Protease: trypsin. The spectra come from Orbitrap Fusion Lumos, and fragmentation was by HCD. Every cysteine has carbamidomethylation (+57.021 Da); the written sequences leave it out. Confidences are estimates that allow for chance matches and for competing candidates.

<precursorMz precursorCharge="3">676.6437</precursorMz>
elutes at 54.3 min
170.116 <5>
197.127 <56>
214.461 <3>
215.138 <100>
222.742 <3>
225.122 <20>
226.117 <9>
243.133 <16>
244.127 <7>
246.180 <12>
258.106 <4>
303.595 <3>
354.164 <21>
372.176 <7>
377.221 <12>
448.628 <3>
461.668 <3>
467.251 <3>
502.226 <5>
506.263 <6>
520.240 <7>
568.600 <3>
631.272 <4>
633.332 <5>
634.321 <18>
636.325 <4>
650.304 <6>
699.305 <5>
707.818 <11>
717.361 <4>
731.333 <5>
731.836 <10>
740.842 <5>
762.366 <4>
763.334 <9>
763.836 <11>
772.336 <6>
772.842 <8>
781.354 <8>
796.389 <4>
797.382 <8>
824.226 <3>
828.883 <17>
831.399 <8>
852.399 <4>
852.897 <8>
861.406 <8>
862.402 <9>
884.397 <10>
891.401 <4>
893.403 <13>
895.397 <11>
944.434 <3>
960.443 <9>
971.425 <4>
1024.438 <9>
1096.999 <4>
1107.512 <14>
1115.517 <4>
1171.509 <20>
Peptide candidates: {"EIELEDKFENM[+15.9949]GAQ[+0.9840]MVK": "very strong, 99%"}
Molecular formula: C86H138N20O32S2 | Calculated mass: 2026.9227 Da | Measured neutral mass: 2026.909 Da
Fragment matches:
246.18: y2
377.22: y3
506.26: y4
634.32: y6
781.35: y7
895.40: y8
1024.44: y9
1171.51: y10
650.30: y11^2+
707.82: y12^2+
772.34: y13^2+
828.88: y14^2+
893.40: y15^2+
243.13: b2
372.18: b3
717.36: y7-CH4SO
831.40: y8-CH4SO
960.44: y9-CH4SO
1107.51: y10-CH4SO
699.31: y12-NH3^2+
763.33: y13-H2O^2+
861.41: y15-CH4SO^2+
884.40: y15-H2O^2+
225.12: b2-H2O
354.16: b3-H2O
467.25: b4-H2O
1115.52: b9-H2O
215.14: a2
244.13: int. DK
258.11: int. GAQ[+0.9840]
520.24: int. EDKF
763.84: y13-H2O^2+ iso1
772.84: y13^2+ iso1